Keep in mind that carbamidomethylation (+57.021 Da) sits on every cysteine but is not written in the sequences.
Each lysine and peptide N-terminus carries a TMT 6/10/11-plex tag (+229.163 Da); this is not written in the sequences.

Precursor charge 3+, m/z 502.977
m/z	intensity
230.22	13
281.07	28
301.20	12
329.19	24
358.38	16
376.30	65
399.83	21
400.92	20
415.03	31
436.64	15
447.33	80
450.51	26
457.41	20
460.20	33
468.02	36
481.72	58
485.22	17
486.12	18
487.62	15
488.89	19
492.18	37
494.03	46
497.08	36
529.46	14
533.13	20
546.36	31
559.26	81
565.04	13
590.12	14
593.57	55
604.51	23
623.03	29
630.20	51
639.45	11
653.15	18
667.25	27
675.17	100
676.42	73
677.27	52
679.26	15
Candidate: KQLAASAGFR
Posterior probability: 98%
Modifications: only the fixed ones; Formula: C62[13C]8H117N17[15N]2O17; Theoretical neutral mass: 1505.9084 Da; Species: Homo sapiens; Observed mass: 1505.909 Da; Order not fixed by the main ion series: K1-Q2
Matched peaks: 358.38 -> b(2)++, 415.03 -> b(3)++, 486.12 -> b(5)++, 497.08 -> precursor-H2O+++, 529.46 -> b(6)++, 565.04 -> b(7)++, 593.57 -> b(8)++, 667.25 -> b(9)++, 679.26 -> y(7)+

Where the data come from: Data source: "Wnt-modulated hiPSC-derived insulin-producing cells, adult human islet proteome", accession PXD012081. The sample derives from Homo sapiens. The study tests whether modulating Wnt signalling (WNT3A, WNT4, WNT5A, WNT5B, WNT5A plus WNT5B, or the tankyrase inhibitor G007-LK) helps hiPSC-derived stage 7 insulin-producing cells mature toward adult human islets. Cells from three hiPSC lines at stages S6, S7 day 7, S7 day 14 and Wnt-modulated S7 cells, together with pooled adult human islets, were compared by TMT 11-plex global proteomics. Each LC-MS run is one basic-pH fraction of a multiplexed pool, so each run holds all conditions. Sample details: run type: fraction series; material: hiPSC-derived pancreatic endocrine cells and adult pancreatic islets (mixed in TMT pool); extract: basic pH reversed-phase peptide fraction. Protease used: trypsin. Precursors were fragmented using CID; instrument: Orbitrap Fusion. Fragment tolerance: 0.5 m/z.